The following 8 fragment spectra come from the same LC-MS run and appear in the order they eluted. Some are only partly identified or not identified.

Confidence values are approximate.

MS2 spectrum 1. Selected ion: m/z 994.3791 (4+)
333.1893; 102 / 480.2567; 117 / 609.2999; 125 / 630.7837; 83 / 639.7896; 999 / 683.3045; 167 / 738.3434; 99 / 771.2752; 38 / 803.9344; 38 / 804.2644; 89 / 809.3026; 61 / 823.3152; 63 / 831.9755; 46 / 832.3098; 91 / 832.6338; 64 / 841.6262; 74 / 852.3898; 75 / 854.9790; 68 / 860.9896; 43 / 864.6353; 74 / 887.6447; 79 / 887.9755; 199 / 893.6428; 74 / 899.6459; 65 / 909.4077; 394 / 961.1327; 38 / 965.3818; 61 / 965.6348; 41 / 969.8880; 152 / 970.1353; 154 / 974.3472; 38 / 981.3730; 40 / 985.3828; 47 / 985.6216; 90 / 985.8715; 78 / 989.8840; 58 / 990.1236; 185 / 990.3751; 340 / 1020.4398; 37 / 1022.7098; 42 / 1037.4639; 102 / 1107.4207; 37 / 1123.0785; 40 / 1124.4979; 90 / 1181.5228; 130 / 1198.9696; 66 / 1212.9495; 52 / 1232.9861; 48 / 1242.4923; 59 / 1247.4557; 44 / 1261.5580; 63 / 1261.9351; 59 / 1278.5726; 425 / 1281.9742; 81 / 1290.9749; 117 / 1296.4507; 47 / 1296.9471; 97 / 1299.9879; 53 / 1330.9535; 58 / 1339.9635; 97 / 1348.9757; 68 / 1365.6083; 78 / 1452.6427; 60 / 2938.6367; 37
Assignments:
m/z 333.1893: y3
m/z 480.2567: y4
m/z 609.2999: y5
m/z 738.3434: y6
m/z 852.3898: y7
m/z 909.4077: y8
m/z 1037.4639: y9
m/z 1124.4979: y10
m/z 1181.5228: y11
m/z 1278.5726: y12
m/z 639.7896: y12++
m/z 1365.6083: y13
m/z 683.3045: y13++
m/z 1452.6427: y14
m/z 823.3152: b8
m/z 803.9344: b21+++
m/z 1261.9351: b22++
m/z 841.6262: b22+++
m/z 1348.9757: b24++
m/z 899.6459: b24+++
m/z 1022.7098: b28+++
m/z 1020.4398: y9-NH3
m/z 1261.5580: y12-NH3
m/z 630.7837: y12-H2O++
m/z 1212.9495: b22-H3PO4++
m/z 1296.4507: b23-H2O++
m/z 1296.9471: b23-NH3++
m/z 1299.9879: b24-H3PO4++
m/z 1339.9635: b24-H2O++
m/z 969.8880: precursor-H3PO4++++
m/z 989.8840: precursor-H2O++++
m/z 990.1236: precursor-NH3++++
m/z 804.2644: b21+++ M+1
m/z 970.1353: precursor-H3PO4++++ M+1
m/z 990.3751: precursor-NH3++++ M+1
Peptide: GFN(+0.98)GHGHDEHGS(+79.97)QDERDS(+79.97)DGNLSSPGSQGNEEFGTR - 85%; or another sequence or form - 15%

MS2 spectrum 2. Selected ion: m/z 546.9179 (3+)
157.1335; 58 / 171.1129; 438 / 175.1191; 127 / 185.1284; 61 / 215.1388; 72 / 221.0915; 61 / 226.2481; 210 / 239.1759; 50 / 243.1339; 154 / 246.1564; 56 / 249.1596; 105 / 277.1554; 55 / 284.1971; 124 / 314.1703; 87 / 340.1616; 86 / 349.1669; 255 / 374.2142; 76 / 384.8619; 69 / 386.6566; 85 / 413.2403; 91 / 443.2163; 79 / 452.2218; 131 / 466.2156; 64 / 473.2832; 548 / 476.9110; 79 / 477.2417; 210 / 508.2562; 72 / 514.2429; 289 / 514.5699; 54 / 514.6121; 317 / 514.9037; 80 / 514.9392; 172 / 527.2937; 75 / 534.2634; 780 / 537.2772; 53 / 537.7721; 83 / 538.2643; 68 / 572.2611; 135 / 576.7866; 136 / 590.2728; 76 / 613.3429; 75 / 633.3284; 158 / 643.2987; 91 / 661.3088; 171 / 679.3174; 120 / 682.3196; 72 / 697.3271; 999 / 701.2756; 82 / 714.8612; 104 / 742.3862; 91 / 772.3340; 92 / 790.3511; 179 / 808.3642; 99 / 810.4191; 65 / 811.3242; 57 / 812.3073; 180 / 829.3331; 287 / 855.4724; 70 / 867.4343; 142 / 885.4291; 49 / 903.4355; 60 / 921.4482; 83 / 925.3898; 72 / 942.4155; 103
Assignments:
m/z 175.1191: y1
m/z 477.2417: y4
m/z 534.2634: y5
m/z 697.3271: y6
m/z 349.1669: y6++
m/z 810.4191: y7
m/z 867.4343: y8
m/z 701.2756: b7
m/z 829.3331: b9
m/z 942.4155: b10
m/z 679.3174: y6-H2O
m/z 340.1616: y6-H2O++
m/z 921.4482: y9-NH3
m/z 811.3242: b9-H2O
m/z 812.3073: b9-NH3
m/z 925.3898: b10-NH3
Peptide: N(+0.98)GVDAENAGIYGSQSR - 70%; or NGVDAEN(+0.98)AGIYGSQSR - 15%; or another sequence or form - 15%
The site of the modification is ambiguous.

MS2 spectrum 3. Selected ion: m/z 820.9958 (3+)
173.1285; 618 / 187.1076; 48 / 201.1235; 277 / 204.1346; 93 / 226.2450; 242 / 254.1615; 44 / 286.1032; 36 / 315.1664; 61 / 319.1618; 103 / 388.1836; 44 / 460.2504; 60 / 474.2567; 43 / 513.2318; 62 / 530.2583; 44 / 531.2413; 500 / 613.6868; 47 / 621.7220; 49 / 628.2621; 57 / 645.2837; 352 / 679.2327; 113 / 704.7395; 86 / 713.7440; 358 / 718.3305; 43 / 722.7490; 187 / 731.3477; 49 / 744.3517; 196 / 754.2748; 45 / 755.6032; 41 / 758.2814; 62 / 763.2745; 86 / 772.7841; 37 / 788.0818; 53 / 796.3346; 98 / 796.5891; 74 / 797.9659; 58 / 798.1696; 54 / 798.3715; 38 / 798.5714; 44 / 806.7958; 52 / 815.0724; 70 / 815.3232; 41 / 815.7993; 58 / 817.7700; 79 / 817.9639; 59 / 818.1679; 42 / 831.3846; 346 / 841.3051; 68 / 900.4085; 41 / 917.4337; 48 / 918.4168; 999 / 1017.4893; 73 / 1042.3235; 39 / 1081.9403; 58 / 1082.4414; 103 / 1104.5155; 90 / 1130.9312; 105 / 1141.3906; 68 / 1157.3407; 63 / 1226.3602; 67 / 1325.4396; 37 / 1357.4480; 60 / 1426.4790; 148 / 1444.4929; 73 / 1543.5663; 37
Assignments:
m/z 204.1346: y2
m/z 319.1618: y3
m/z 531.2413: y5
m/z 645.2837: y6
m/z 744.3517: y7
m/z 831.3846: y8
m/z 918.4168: y9
m/z 1017.4893: y10
m/z 1104.5155: y11
m/z 1130.9312: y20++
m/z 201.1235: b2
m/z 315.1664: b3
m/z 1141.3906: b9
m/z 621.7220: b10++
m/z 1357.4480: b11
m/z 679.2327: b11++
m/z 1444.4929: b12
m/z 722.7490: b12++
m/z 1543.5663: b13
m/z 815.7993: b14++
m/z 187.1076: y2-NH3
m/z 513.2318: y5-H2O
m/z 628.2621: y6-NH3
m/z 900.4085: y9-H2O
m/z 1426.4790: b12-H2O
m/z 713.7440: b12-H2O++
m/z 763.2745: b13-H2O++
m/z 806.7958: b14-H2O++
m/z 173.1285: a2
m/z 815.3232: precursor-NH3+++
m/z 388.1836: internal-SSVN
Peptide: TVNY(+79.97)DSHDETDSVSSVNPDN(+0.98)GK - 85%; or another sequence or form - 15%

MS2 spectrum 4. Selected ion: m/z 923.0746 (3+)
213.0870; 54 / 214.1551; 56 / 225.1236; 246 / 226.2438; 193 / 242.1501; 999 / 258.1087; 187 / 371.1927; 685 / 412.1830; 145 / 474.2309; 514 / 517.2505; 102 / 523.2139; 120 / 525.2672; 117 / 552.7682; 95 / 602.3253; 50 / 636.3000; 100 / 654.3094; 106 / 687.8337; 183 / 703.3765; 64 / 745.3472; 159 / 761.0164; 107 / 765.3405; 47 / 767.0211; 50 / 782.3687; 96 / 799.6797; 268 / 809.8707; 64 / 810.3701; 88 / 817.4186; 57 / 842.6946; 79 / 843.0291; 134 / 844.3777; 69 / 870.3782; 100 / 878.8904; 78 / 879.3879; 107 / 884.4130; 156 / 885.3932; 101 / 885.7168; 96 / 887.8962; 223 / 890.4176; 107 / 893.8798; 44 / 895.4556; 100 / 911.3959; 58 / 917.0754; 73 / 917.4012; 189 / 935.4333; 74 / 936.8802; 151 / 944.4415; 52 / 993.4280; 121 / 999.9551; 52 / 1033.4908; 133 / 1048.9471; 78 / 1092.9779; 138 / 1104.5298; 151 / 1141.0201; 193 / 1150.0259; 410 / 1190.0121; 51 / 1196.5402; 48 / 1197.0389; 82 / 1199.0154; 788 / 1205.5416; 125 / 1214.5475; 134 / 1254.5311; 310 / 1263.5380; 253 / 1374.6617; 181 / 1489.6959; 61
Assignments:
m/z 474.2309: y4
m/z 602.3253: y5
m/z 703.3765: y6
m/z 817.4186: y7
m/z 1033.4908: y9
m/z 517.2505: y9++
m/z 1104.5298: y10
m/z 552.7682: y10++
m/z 1374.6617: y13
m/z 687.8337: y13++
m/z 1489.6959: y14
m/z 745.3472: y14++
m/z 809.8707: y15++
m/z 936.8802: y17++
m/z 993.4280: y18++
m/z 1092.9779: y20++
m/z 1199.0154: y22++
m/z 799.6797: y22+++
m/z 1263.5380: y23++
m/z 842.6946: y23+++
m/z 242.1501: b2
m/z 371.1927: b3
m/z 654.3094: b6
m/z 782.3687: b7
m/z 895.4556: b8
m/z 844.3777: y16-H2O++
m/z 887.8962: y17-H3PO4++
m/z 944.4415: y18-H3PO4++
m/z 1048.9471: y19-NH3++
m/z 1150.0259: y22-H3PO4++
m/z 1190.0121: y22-H2O++
m/z 1214.5475: y23-H3PO4++
m/z 1254.5311: y23-H2O++
m/z 225.1236: b2-NH3
m/z 636.3000: b6-H2O
m/z 765.3405: b7-NH3
m/z 214.1551: a2
m/z 890.4176: precursor-H3PO4+++
m/z 917.0754: precursor-H2O+++
m/z 917.4012: precursor-NH3+++
m/z 213.0870: internal-PD
m/z 258.1087: internal-QE
m/z 412.1830: internal-PDAQ
m/z 525.2672: internal-PDAQI
m/z 810.3701: y15++ M+1
m/z 843.0291: y23+++ M+1
Peptide: IQEPDAQIS(+79.97)SEN(+0.98)GNVASENTKPSDR - 90%

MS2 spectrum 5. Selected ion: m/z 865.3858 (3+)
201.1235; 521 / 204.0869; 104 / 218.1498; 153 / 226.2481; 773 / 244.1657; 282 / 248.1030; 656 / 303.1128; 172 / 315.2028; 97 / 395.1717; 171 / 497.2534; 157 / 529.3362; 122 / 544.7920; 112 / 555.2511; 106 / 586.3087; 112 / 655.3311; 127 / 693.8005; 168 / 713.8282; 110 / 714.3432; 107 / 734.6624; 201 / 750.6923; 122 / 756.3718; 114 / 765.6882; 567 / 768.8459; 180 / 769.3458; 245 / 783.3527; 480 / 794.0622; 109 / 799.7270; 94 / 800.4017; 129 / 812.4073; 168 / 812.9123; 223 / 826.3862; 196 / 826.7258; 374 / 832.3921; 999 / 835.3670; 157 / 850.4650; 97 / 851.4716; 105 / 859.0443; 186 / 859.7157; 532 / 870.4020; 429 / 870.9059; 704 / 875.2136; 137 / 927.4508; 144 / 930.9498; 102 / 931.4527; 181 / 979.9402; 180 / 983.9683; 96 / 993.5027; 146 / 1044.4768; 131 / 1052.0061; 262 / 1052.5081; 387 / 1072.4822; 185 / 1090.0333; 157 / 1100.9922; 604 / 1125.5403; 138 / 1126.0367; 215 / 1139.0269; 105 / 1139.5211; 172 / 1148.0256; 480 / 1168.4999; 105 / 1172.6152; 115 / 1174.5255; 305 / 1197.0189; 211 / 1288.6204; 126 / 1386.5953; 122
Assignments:
m/z 218.1498: y2
m/z 529.3362: y5
m/z 850.4650: y8
m/z 586.3087: y11++
m/z 870.4020: y16++
m/z 983.9683: y18++
m/z 201.1235: b2
m/z 768.8459: y14-NH3++
m/z 1174.5255: b23-H3PO4++
m/z 859.0443: precursor-NH3+++
m/z 769.3458: y14-NH3++ M+1
m/z 851.4716: y8 M+1
m/z 870.9059: y16++ M+1
Peptide: TVGS(+79.97)SNNISVQSS(+79.97)PSHGYTPTIAK with an M+2 precursor - 20%; or TVGSS(+79.97)NNISVQSS(+79.97)PSHGYTPTIAK with an M+2 precursor - 15%; or TVGS(+79.97)SNNISVQS(+79.97)SPSHGYTPTIAK with an M+2 precursor - 10%; or TVGS(+79.97)SN(+0.98)NISVQS(+79.97)SPSHGYTPTIAK with an M+1 precursor - 10%; or another sequence or form - 45%

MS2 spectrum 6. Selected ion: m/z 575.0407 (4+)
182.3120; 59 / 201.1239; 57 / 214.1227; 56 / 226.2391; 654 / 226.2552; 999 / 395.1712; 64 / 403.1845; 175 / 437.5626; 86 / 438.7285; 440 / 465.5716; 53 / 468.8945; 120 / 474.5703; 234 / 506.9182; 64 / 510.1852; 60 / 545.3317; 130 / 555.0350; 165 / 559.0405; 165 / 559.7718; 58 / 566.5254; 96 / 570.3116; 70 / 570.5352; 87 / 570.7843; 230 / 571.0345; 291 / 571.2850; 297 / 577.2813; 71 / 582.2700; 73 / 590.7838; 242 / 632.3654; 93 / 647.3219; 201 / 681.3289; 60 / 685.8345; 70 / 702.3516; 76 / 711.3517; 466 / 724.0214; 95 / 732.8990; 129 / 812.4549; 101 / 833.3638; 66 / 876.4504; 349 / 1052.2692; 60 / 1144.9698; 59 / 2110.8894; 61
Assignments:
m/z 545.3317: y5
m/z 632.3654: y6
m/z 876.4504: y8
m/z 438.7285: y8++
m/z 732.8990: y13++
m/z 833.3638: b6
m/z 590.7838: b9++
m/z 647.3219: b10++
m/z 711.3517: b11++
m/z 474.5703: b11+++
m/z 506.9182: b12+++
m/z 812.4549: y8-CH4SO
m/z 582.2700: b9-NH3++
m/z 702.3516: b11-H2O++
m/z 559.0405: precursor-CH4SO++++
m/z 570.5352: precursor-H2O++++
m/z 570.7843: precursor-NH3++++
m/z 201.1239: internal-TV
m/z 571.0345: precursor-NH3++++ M+1
m/z 571.2850: precursor-NH3++++ M+2
Peptide: KFDW(+3.99)DHPLHLQPM(+15.99)SPTTVK - 30%; or another sequence or form - 70%

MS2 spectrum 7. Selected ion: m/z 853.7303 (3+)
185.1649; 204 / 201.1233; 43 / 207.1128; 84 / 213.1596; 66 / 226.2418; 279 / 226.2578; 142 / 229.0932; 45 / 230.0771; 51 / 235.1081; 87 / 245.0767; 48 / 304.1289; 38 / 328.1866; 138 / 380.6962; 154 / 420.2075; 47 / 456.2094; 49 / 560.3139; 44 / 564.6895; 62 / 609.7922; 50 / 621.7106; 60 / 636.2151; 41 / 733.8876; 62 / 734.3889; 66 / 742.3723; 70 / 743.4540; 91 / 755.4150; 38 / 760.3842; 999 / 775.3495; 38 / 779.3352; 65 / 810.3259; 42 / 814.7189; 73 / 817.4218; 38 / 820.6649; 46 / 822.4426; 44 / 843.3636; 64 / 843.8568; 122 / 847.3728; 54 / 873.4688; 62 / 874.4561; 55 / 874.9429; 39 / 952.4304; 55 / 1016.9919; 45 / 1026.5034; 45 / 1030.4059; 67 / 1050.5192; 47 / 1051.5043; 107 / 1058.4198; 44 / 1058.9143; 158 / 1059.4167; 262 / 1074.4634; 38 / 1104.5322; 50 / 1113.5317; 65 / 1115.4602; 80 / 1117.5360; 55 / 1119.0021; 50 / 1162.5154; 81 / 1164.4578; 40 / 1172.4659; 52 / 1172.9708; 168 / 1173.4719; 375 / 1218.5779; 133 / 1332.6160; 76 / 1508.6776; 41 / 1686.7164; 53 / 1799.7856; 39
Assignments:
m/z 420.2075: y4
m/z 760.3842: y8
m/z 380.6962: y8++
m/z 873.4688: y9
m/z 1117.5360: y11
m/z 1508.6776: y14
m/z 230.0771: b2
m/z 952.4304: b9
m/z 1051.5043: b10
m/z 779.3352: b14++
m/z 1686.7164: b15
m/z 843.8568: b15++
m/z 1799.7856: b16
m/z 742.3723: y8-H2O
m/z 1119.0021: b21-H2O++
m/z 456.2094: internal-PSGVD
Peptide: N(+0.98)NAGFPHNVVFDEDEIPSGVDASK - 45%; or NN(+0.98)AGFPHNVVFDEDEIPSGVDASK - 35%; or NNAGFPHN(+0.98)VVFDEDEIPSGVDASK - 10%
The site of the modification is ambiguous.

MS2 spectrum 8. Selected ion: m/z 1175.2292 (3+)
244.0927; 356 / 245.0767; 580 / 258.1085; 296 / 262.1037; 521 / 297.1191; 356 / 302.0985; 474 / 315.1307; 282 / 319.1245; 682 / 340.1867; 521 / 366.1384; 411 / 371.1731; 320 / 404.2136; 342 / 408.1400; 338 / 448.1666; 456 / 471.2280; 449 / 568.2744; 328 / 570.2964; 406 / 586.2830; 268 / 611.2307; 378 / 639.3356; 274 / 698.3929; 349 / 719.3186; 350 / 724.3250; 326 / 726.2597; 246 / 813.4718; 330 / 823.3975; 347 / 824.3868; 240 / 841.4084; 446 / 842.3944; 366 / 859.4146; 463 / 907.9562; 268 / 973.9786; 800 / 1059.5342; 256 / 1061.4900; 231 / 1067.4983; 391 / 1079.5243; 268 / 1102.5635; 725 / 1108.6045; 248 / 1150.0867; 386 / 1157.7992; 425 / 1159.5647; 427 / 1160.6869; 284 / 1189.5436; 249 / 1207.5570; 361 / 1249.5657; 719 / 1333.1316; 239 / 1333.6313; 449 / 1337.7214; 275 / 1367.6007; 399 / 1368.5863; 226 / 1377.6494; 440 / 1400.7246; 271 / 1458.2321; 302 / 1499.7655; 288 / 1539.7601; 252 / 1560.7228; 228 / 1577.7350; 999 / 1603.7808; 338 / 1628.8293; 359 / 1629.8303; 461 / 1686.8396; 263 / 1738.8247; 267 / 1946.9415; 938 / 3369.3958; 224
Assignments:
m/z 262.1037: y2
m/z 319.1245: y3
m/z 448.1666: y4
m/z 611.2307: y5
m/z 726.2597: y6
m/z 1249.5657: y11
m/z 1377.6494: y12
m/z 1946.9415: y17
m/z 973.9786: y17++
m/z 1333.1316: y23++
m/z 258.1085: b2
m/z 586.2830: b5
m/z 859.4146: b8
m/z 1207.5570: b11
m/z 1367.6007: b12
m/z 1577.7350: b14
m/z 244.0927: y2-H2O
m/z 245.0767: y2-NH3
m/z 302.0985: y3-NH3
m/z 568.2744: b5-H2O
m/z 841.4084: b8-H2O
m/z 842.3944: b8-NH3
m/z 1061.4900: b10-H2O
m/z 1189.5436: b11-H2O
m/z 297.1191: internal-EGQ-H2O
m/z 315.1307: internal-EGQ
m/z 340.1867: internal-PIE
m/z 371.1731: internal-C(+57.02)PI
m/z 408.1400: internal-DYE
m/z 471.2280: internal-PIEM
m/z 570.2964: internal-PIEMV
m/z 639.3356: internal-PLAEID
m/z 698.3929: internal-PIEMVK
m/z 1333.6313: y23++ M+1
Peptide: EQLNTSSVGYQC(+57.02)PIPIEMVKPLAEIDYEGQD - 90%

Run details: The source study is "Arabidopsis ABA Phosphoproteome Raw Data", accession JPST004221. Material from Arabidopsis thaliana was analysed. Sample details: strain: Col-0; genotype: wild type; material: shoot; treatment: abscisic acid (ABA); dose: 50 µM; time: 90 min; extract: phosphopeptide enrichment (HAMMOC). The sample was digested using trypsin. These are HCD spectra acquired on Q Exactive.